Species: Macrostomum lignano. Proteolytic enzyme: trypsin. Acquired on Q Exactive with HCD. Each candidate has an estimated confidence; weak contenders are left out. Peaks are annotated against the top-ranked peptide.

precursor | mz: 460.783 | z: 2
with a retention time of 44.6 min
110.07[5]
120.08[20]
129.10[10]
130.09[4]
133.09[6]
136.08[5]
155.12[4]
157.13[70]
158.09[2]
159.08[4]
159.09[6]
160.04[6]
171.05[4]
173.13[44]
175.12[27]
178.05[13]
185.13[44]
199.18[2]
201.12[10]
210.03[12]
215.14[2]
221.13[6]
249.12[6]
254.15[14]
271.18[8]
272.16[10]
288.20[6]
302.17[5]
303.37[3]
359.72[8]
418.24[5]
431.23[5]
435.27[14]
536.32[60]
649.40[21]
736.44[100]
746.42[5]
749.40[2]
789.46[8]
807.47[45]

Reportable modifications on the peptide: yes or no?
No, none.

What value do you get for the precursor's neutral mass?
Evaluating 2 × (m/z − 1.00728) gives 919.551 Da.

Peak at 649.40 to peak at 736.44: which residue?
That is a gap of 87.04, so it matches serine (S) (residue mass 87.03).

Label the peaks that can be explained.
y6 736.44, a2 157.13, y4 536.32, y7 807.47, b2 185.13, int. SI-CO 173.13, y1 175.12, y5 649.40, imm(F) 120.08, b3-H2O 254.15, y3 435.27, b3 272.16, int. SI 201.12, y7-H2O 789.46, y2-NH3 271.18, y6-H2O^2 359.72, y2 288.20, int. TF-CO 221.13, int. TF 249.12, y3-NH3 418.24, int. SIT 302.17, int. AS 159.08, int. IT 215.14, y1-NH3 158.09

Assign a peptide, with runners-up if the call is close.
LASITFLR
Match probability: 99%

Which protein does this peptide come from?
Ephrin_rec_like domain-containing protein (A0A1I8IV39), residues 172 to 179 (other genes whose proteins hold it: 4).

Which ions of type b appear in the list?
b2 and b3.

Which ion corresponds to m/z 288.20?
m/z 288.20 corresponds to y2, i.e. the last 2 residues (LR), charge 1+.

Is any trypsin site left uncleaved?
No.